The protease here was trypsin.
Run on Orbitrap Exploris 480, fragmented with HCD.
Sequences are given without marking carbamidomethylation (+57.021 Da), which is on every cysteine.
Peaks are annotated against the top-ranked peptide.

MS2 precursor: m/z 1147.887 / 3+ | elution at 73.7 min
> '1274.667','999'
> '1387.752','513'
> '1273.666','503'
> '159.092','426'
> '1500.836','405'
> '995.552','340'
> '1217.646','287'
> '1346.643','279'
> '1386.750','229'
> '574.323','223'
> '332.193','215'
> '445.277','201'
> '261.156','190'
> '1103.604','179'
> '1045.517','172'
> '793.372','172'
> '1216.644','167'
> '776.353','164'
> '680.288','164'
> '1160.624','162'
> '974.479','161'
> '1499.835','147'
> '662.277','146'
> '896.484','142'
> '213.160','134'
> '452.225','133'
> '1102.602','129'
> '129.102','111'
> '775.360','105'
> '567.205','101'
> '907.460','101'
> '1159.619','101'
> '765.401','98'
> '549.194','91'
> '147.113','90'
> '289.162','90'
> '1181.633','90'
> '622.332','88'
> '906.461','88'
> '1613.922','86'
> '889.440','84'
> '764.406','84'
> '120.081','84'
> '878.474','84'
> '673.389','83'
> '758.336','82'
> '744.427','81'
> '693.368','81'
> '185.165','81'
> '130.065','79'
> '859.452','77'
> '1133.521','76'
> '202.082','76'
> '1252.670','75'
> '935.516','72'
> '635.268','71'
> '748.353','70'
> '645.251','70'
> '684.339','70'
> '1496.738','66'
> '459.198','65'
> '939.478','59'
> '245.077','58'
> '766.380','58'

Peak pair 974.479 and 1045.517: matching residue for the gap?
The peaks are 71.038 apart, matching alanine (A) with residue mass 71.037.

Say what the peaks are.
147.113  y(1)
261.156  y(2)
332.193  y(3)
445.277  y(4)
574.323  y(5)
673.389  y(6)
744.427  y(7)
859.452  y(8)
974.479  y(9)
1045.517  y(10)
1346.643  y(13)
213.160  b(2)
896.484  b(10)
995.552  b(11)
1181.633  b(12)
1252.670  b(13)
1496.738  b(15)
129.102  y(1)-H2O
878.474  b(10)-H2O
185.165  a(2)
159.092  immonium W

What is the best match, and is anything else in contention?
VLVGGGPTSQVWADEIGADGWAETADDAVELANK, 0.99

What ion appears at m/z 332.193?
Ion: y(3). m/z: 332.193. Corresponds to the last 3 residues (ANK), charge 1+.

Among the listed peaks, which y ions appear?
y1, y2, y3, y4, y5, y6, y7, y8, y9, y10 and y13.

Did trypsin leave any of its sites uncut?
No missed sites.